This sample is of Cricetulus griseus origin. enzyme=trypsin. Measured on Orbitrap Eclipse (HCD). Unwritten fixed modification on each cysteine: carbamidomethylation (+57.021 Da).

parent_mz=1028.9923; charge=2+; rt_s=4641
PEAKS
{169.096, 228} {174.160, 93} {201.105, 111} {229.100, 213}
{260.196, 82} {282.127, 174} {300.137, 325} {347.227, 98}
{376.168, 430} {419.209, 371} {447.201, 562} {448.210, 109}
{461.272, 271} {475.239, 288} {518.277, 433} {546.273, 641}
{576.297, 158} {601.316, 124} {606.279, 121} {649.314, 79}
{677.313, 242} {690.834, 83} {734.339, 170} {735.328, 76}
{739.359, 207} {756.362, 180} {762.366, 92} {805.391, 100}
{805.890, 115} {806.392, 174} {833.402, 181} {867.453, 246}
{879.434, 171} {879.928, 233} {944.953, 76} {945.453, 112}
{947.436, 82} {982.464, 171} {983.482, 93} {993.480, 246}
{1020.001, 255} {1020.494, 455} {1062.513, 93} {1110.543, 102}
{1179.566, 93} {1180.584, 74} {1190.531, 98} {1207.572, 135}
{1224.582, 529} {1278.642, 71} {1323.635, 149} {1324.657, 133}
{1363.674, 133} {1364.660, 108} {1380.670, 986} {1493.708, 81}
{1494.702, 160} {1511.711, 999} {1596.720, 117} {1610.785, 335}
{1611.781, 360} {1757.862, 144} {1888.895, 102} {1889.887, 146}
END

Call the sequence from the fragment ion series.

A neutral mass of 2055.970 Da follows from the precursor at m/z 1028.9923 with charge 2+.

We read the y series from the C-terminus, starting from water plus a proton (19.018):
y2 260.196: +241.178 = maybe K + L/I; order not shown
y3 347.227: +87.031 = S
y4 461.272: +114.045 = N
y5 576.297: +115.025 = D
y6 739.359: +163.062 = Y
y7 867.453: +128.094 = K
y9 1110.543: +243.090 = maybe D + Q, or E + N, or G + W; order not shown
y10 1224.582: +114.039 = N
y11 1323.635: +99.053 = V
y12 1380.670: +57.035 = G
y13 1511.711: +131.041 = M
y14 1610.785: +99.074 = V
y15 1757.862: +147.077 = F
y16 1888.895: +131.033 = M
The whole peptide (MH+) lies 168.08 above the last y ion, matching maybe A + P; order not shown

Start at 1.007 (a proton) and follow the b series from the N-terminus:
b2 169.096: +168.089 = maybe A + P; order not shown
b3 300.137: +131.041 = M
b4 447.201: +147.064 = F
b5 546.273: +99.072 = V
b6 677.313: +131.040 = M
b7 734.339: +57.026 = G
b8 833.402: +99.063 = V
b9 947.436: +114.034 = N
b11 1190.531: +243.095 = maybe D + Q, or E + N, or G + W; order not shown
b ion 1596.720: +406.189 = a gap of unknown composition

Partial sequence: {168.089}MFVMGVN{243.095}KYDNS{241.178}.

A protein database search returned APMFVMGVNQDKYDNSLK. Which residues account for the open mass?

- AP: calculated 168.090, observed 168.089
- QD: calculated 243.086, observed 243.095
- LK: calculated 241.179, observed 241.178
Whole peptide: calculated 2055.976 Da, measured 2055.970.

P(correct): 0.99
Marked peaks:
ion	m/z
b2	169.096
int(PM-CO)	201.105
int(PM)	229.100
y2	260.196
b3-H2O	282.127
b3	300.137
y3	347.227
int(PMF)	376.168
a4	419.209
b4	447.201
y4	461.272
int(PMFV)	475.239
a5	518.277
b5	546.273
y5	576.297
int(PMFVM)	606.279
a6	649.314
b6	677.313
y12 2+	690.834
b7	734.339
y6	739.359
y13 2+	756.362
y14 2+	805.890
y14 2+ isotope	806.392
b8	833.402
y7	867.453
y15 2+	879.434
y15 2+ isotope	879.928
y16 2+	944.953
y16 2+ isotope	945.453
b9	947.436
y17 2+	993.480
parent-H2O 2+	1020.001
parent-NH3 2+	1020.494
y9	1110.543
b11	1190.531
y10-NH3	1207.572
y10	1224.582
y11	1323.635
y12	1380.670
y13-H2O	1493.708
y13-NH3	1494.702
y13	1511.711
b14	1596.720
y14	1610.785
y14 isotope	1611.781
y15	1757.862
y16	1888.895
y16 isotope	1889.887